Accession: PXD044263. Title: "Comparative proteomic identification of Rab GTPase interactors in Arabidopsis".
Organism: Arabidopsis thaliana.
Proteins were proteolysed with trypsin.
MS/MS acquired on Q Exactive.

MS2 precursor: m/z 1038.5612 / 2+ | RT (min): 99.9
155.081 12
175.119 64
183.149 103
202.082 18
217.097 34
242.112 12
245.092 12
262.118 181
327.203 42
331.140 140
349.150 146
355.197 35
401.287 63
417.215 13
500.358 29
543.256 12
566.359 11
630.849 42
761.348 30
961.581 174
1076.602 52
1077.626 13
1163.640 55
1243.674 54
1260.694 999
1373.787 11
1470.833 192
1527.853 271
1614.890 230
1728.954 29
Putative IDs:
  FNSLSGPIPSDFSNLVLLR | 0.99
Modifications: none
Matched intensity: 92%
Neutral mass: 2075.108 Da
Labelled peaks: 175.119 y1 +R, 401.287 y3 +LL, 500.358 y4 +V, 961.581 y8, 1076.602 y9 +D, 1163.640 y10 +S, 1260.694 y11 +P, 630.849 y11^2+, 1373.787 y12 +I, 1470.833 y13 +P, 1527.853 y14 +G, 1614.890 y15 +S, 262.118 b2 +FN, 349.150 b3 +S, 1243.674 y11-NH3, 245.092 b2-NH3, 331.140 b3-H2O, 155.081 internal GP, 202.082 internal NS, 242.112 internal SGP, 327.203 internal NLV, 355.197 internal LSGP